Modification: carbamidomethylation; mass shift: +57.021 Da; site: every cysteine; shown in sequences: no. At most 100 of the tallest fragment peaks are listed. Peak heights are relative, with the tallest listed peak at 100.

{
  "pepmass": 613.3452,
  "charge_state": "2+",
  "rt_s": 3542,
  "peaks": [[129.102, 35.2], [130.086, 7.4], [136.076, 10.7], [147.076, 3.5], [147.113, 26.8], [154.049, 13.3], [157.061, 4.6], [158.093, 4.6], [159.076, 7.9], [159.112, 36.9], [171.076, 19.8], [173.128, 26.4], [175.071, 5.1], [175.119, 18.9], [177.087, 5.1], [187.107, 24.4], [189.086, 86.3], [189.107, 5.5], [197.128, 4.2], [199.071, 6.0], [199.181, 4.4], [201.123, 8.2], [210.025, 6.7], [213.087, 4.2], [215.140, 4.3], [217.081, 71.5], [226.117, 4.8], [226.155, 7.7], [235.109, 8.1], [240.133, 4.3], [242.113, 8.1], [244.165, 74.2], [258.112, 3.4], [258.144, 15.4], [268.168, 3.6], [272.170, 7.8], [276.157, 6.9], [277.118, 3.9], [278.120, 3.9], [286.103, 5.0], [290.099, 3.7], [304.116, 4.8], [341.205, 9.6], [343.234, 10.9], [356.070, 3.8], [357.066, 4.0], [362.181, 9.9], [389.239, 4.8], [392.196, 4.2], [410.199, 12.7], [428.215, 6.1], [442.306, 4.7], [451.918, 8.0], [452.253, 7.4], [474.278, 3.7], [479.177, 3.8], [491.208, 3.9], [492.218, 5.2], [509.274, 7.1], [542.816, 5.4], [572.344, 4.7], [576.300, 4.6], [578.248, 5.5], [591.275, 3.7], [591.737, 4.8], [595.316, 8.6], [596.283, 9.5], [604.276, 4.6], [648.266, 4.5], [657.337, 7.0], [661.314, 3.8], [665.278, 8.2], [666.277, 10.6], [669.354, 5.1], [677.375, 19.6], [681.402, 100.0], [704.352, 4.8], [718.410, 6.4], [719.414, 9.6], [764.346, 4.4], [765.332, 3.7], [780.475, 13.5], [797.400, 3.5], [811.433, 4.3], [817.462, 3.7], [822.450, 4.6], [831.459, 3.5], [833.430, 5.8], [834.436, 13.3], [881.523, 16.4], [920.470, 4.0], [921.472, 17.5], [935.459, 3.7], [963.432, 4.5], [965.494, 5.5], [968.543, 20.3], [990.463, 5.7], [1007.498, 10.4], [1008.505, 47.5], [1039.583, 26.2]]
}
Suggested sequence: SVASTVPQALPR
Certainty: 99%
Modified residues: none
Calculated mass: 1224.6826 Da
Bonds covered: 7 of 11
Taxon: Cricetulus griseus
Observed mass: 1224.676 Da
Identified fragments:
158.093: y1-17
159.112: a2
175.119: y1
187.107: b2
240.133: b3-18
258.144: b3
272.170: y2
341.205: y6^2
428.215: b5-18
681.402: y6
780.475: y7
881.523: y8
968.543: y9
1039.583: y10

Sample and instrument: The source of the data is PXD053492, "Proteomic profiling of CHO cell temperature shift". Source organism: Cricetulus griseus. The sample: strain: CHO-K1 (monoclonal antibody producing); material: cells; medium: SFM-II; treatment: 37 °C (no shift). The digest was prepared with trypsin. Fragment spectra were generated by HCD and measured on Orbitrap Eclipse.